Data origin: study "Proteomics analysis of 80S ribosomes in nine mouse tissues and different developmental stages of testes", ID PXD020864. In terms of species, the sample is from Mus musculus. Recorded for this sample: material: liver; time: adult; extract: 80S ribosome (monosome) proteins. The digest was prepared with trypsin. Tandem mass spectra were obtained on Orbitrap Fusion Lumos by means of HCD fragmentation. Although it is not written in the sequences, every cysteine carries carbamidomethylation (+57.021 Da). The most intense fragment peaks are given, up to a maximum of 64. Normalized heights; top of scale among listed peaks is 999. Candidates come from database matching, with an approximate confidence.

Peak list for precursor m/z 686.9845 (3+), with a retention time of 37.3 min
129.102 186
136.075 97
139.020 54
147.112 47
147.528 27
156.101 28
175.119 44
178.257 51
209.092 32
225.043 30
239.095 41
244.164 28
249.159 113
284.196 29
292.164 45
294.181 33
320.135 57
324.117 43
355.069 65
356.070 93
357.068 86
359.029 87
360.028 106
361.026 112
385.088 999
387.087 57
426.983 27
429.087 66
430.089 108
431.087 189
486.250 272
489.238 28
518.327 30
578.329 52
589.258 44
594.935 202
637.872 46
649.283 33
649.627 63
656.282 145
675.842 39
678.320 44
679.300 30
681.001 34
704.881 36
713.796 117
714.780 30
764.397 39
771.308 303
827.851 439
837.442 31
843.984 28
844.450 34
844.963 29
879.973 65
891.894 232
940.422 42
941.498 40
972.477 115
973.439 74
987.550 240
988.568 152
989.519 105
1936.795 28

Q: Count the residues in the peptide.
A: Length: 16 residues.

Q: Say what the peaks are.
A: 175.12 = y1; 489.24 = y7^2+; 656.28 = y10^2+; 713.80 = y11^2+; 771.31 = y12^2+; 827.85 = y13^2+; 891.89 = y14^2+; 594.94 = y14^3+; 973.44 = y15^2+; 249.16 = a2; 136.08 = imm(Y)

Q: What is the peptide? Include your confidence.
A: IYKLDDSSCPRPECYR - near certain, 99%